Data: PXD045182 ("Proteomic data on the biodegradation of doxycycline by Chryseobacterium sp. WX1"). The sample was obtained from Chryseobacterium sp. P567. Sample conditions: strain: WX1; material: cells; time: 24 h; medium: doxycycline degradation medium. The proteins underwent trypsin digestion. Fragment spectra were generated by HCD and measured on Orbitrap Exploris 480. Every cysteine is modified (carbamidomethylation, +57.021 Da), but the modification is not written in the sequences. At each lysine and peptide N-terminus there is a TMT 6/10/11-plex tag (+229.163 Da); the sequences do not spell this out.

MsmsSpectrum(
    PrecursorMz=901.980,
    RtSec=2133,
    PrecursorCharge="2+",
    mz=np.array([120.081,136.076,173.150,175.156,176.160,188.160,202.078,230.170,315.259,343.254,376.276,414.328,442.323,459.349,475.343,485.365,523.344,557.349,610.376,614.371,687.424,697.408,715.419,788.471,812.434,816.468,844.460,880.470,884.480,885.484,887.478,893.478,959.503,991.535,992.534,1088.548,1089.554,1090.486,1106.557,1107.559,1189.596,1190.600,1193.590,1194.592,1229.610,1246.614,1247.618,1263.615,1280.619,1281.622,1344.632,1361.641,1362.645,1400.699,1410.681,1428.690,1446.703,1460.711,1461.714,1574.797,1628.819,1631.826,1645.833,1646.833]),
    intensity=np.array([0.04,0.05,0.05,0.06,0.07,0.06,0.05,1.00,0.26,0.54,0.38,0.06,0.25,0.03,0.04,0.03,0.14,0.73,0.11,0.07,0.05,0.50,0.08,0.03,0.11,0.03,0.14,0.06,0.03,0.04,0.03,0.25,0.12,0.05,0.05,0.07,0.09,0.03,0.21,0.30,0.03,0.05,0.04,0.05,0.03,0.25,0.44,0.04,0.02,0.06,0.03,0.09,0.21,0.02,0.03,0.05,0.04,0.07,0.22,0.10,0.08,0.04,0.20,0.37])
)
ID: LVDGTEFDSSFK (99%)
Matched intensity: 64%
Backbone bonds with an ion: 11 of 11
Neutral mass: 1801.945 Da
Ions assigned:
ion	m/z
immonium F	120.081
tag ion	230.170
a1	315.259
b1	343.254
y1	376.276
a2	414.328
b2	442.323
y2	523.344
b3	557.349
y3	610.376
b4	614.371
a5	687.424
y4	697.408
b5	715.419
y5	812.434
a6	816.468
b6	844.460
y6	959.503
b7	991.535
b7 isotope	992.534
y7	1088.548
y7 isotope	1089.554
b8	1106.557
y8	1189.596
b9	1193.590
b9 isotope	1194.592
y9	1246.614
b10	1280.619
y10	1361.641
y11	1460.711